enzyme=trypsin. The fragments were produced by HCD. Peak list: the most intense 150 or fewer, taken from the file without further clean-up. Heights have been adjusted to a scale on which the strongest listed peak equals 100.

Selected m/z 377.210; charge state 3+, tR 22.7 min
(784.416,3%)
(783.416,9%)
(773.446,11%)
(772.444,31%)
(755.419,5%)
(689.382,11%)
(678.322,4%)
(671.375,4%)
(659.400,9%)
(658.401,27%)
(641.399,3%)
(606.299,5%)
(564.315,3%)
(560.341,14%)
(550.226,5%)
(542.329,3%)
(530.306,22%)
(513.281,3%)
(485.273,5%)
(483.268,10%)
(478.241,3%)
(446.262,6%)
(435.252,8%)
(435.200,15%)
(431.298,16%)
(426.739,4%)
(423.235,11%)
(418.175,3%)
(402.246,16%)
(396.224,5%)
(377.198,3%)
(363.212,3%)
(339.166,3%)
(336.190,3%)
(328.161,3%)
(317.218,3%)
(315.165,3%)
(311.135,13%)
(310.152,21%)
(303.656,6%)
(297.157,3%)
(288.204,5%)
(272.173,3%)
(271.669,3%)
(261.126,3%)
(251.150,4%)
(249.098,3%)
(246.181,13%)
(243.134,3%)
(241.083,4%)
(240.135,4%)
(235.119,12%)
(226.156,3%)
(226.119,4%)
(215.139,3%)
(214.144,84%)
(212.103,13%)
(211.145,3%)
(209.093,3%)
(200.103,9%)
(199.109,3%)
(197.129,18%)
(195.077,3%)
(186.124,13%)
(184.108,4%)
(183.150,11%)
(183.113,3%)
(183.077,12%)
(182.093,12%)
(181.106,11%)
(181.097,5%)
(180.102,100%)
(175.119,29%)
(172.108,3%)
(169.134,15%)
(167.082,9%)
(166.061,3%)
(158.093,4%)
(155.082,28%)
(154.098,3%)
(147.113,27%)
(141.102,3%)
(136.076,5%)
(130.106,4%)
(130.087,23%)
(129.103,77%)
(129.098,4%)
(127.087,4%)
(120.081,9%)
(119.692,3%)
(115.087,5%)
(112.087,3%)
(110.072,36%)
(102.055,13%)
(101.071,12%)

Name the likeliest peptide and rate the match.
LM[Oxidation]PNKQNLR
Reliability: 0.99

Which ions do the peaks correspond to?
101.071: imm Q, 112.087: imm R-NH3, 158.093: y1-NH3, 175.119: y1, 197.129: b2-CH4SO, 261.126: b2, 288.204: y2, 402.246: y3, 426.739: y7-NH3++, 435.252: y7++, 513.281: y4-NH3, 530.306: y4, 658.401: y5, 659.400: y5 isotope, 755.419: y6-NH3, 772.444: y6, 773.446: y6 isotope
Likely co-fragmented peptide: QAQLEEGKVK, charge 3, m/z 377.21; its peaks: 147.113: y1, 200.103: b2, 246.181: y2, 328.161: b3, 431.298: y4, 560.341: y5, 689.382: y6